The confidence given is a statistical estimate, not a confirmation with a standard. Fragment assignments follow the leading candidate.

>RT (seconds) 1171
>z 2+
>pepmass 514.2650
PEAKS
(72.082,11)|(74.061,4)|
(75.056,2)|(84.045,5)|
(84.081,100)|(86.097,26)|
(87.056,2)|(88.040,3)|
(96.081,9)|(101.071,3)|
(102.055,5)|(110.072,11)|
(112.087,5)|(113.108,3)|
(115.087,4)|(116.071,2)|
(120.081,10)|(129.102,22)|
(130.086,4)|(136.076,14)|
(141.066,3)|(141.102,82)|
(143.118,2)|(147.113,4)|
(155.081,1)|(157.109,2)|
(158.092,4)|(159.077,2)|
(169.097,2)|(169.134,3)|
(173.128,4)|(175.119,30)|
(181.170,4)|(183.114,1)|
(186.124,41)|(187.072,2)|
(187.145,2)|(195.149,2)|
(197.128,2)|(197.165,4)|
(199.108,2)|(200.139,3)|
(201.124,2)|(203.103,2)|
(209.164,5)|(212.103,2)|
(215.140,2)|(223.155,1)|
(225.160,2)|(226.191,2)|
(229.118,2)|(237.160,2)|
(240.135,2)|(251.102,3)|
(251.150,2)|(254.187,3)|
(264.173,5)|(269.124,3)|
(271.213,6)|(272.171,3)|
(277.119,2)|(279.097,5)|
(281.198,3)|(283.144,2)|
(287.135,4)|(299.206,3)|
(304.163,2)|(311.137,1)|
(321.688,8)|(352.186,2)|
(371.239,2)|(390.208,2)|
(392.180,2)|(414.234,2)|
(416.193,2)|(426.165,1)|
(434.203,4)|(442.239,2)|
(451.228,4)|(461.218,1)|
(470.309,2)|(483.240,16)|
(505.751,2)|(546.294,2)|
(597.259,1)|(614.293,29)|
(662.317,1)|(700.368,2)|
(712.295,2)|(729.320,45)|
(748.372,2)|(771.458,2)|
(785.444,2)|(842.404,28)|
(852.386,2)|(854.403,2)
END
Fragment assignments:
Imm-E-H2O: 84.045
Imm-L/I: 86.097
Imm-D: 88.040
Imm-E: 102.055
Imm-R-NH3: 112.087
Imm-F: 120.081
Imm-Y: 136.076
y1-H2O: 157.109
y1-NH3: 158.092
y1: 175.119
a2: 271.213
b2-H2O: 281.198
y2-NH3: 287.135
b2: 299.206
y2: 304.163
internal IDY: 392.180
b3: 414.234
internal DYF: 426.165
y3-NH3: 434.203
y3: 451.228
precursor-NH3++: 505.751
y4: 614.293
y5-NH3: 712.295
y5: 729.320
y6: 842.404
Putative IDs:
#1 K[Carbamidomethyl]IDYFER, probability 55%
#2 [Carbamidomethyl]-KIDYFER, probability 30%
Neutral mass: 1026.515 Da

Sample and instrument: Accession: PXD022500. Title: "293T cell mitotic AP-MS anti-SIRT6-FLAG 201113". Biological source: Homo sapiens. The study asks how SIRT6 and the anaphase-promoting complex (APC/C) regulate each other during mitosis. HEK293T cells stably expressing FLAG-tagged SIRT6 or an empty vector were arrested in mitosis with paclitaxel, and anti-FLAG immunoprecipitates were analysed by affinity purification mass spectrometry to find SIRT6 interaction partners. The sample: strain: HEK293T; material: cells; treatment: paclitaxel (mitotic arrest); time: mitosis; medium: DMEM with 10% fetal bovine serum; extract: anti-FLAG immunoprecipitation, in-gel digest. Proteins were cut into peptides with trypsin. Mass spectrometer Q Exactive HF, fragmentation HCD.